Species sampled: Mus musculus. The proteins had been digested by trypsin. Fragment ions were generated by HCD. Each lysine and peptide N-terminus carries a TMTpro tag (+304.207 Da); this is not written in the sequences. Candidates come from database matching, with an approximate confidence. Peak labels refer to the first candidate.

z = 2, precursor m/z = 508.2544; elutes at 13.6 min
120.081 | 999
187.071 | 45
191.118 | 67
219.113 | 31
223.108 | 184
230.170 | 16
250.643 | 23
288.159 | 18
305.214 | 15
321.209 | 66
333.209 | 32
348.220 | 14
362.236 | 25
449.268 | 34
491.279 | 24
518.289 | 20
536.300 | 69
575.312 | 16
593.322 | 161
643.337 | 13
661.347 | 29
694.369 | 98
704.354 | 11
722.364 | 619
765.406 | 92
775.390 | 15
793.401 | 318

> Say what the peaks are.
223.108 [y2]; 362.236 [b1]; 449.268 [b2]; 536.300 [b3]; 593.322 [b4]; 722.364 [b5]; 793.401 [b6]; 518.289 [b3-H2O]; 575.312 [b4-H2O]; 704.354 [b5-H2O]; 775.390 [b6-H2O]; 694.369 [a5]; 765.406 [a6]; 187.071 [internal GE]; 191.118 [internal AF-CO]; 219.113 [internal AF]; 120.081 [imm F]; 305.214 [tag ion]

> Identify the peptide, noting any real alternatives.
GSSGEAFG
ID confidence: almost certain, 99%

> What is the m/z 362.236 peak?
Ion b1 is the peak at m/z 362.236: the first residue (G), charge 1+.

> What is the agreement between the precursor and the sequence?
Error 0.0 ppm vs. calculated m/z 508.2544.